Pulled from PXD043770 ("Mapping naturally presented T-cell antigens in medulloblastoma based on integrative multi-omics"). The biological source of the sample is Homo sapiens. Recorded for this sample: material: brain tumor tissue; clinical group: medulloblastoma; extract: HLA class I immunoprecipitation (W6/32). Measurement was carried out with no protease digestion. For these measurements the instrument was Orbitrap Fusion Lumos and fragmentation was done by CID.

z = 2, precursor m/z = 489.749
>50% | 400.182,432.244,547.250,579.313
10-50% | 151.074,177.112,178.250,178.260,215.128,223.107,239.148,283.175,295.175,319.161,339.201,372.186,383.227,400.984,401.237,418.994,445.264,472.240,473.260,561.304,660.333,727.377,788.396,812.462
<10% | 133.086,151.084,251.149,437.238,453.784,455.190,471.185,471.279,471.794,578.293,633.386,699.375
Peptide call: GENVFLQAT
Posterior probability: 0.99
Intensity explained: 48%
Protein match: Complement C1q subcomponent subunit B (C1QB, P02746)
Residues: 219-227
Stretches of unproven order: G1-V4, A8-T9
Annotation:
  319.161 y3
  372.186 a4
  400.182 b4
  432.244 y4
  547.250 b5
  561.304 y5-H2O
  579.313 y5
  660.333 b6
  788.396 b7